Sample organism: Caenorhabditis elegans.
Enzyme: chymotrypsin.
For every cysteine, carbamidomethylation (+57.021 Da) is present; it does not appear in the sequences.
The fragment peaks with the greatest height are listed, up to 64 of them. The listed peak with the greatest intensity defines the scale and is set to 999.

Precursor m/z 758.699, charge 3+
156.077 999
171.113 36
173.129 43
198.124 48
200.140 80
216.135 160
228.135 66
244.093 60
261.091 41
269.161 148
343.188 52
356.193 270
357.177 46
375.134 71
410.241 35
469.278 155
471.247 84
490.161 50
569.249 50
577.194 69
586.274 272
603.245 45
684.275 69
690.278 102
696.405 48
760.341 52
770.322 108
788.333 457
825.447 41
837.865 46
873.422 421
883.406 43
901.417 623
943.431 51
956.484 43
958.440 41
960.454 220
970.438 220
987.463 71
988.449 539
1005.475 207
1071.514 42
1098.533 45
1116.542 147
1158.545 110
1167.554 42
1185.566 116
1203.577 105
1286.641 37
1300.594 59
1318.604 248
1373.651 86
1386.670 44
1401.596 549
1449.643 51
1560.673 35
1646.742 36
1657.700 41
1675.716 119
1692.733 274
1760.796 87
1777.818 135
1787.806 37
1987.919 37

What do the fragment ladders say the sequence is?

Charge 3+ and m/z 758.699 put the neutral mass of the precursor at 2273.075 Da.

y ions: C-terminus first, starting mass water plus a proton (19.018):
y1 156.077: +137.059 = H
y2 269.161: +113.084 = L/I
y3 356.193: +87.032 = S
y4 469.278: +113.085 = L/I
y6 696.405: +227.127 = a gap consistent with A + R, or L/I + N, or Q + V
y7 825.447: +129.042 = E
y8 956.484: +131.037 = M
y9 1071.514: +115.030 = D
y10 1158.545: +87.031 = S
y11 1286.641: +128.096 = K
From the end of the y ladder to the whole peptide (MH+): 987.44 = a gap of unknown composition

b ions read from the N-terminal end; the starting point is a proton (1.007):
b2 343.188: +342.181 = a gap consistent with R + W
b3 471.247: +128.059 = Q
b4 586.274: +115.027 = D
b6 788.333: +202.059 = a gap consistent with A + M, or D + S
b7 901.417: +113.084 = L/I
b8 988.449: +87.032 = S
b9 1116.542: +128.093 = K
b10 1203.577: +87.035 = S
b11 1318.604: +115.027 = D
b12 1449.643: +131.039 = M
b14 1692.733: +243.090 = a gap consistent with D + Q, or E + N, or G + W

From b 1692.733, y 696.405 and the neutral mass: 114.05 = N
From b 1692.733, y 469.278 and the neutral mass: 113.08 = L/I

Result: [342.181]QD[202.059]LSKSDMENLLSLH, incomplete where a mass is shown. Mass does not tell L from I, so L stands for either.

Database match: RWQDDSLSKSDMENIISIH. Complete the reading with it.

RW accounts for the 342.181 gap (calc. 342.180).
DS accounts for the 202.059 gap (calc. 202.059).
The whole peptide comes to 2273.075 Da, against 2273.075 measured.

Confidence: 99%
Peak annotations:
  156.077 y1
  269.161 y2
  356.193 y3
  469.278 y4
  696.405 y6
  825.447 y7
  956.484 y8
  1071.514 y9
  1158.545 y10
  1286.641 y11
  343.188 b2
  471.247 b3
  586.274 b4
  788.333 b6
  901.417 b7
  988.449 b8
  1116.542 b9
  1203.577 b10
  1318.604 b11
  1449.643 b12
  1692.733 b14
  569.249 b4-NH3
  684.275 b5-NH3
  770.322 b6-H2O
  883.406 b7-H2O
  970.438 b8-H2O
  1098.533 b9-H2O
  1185.566 b10-H2O
  1300.594 b11-H2O
  1560.673 b13-H2O
  1675.716 b14-NH3
  837.865 b14-H2O²⁺
  1787.806 b15-H2O
  1987.919 b17-H2O
  760.341 a6
  873.422 a7
  960.454 a8
  198.124 internal SK-H2O
  200.140 internal NI-CO
  216.135 internal SK
  228.135 internal NI
  244.093 internal QD
  261.091 internal ME
  357.177 internal ENI
  375.134 internal MEN
  490.161 internal DMEN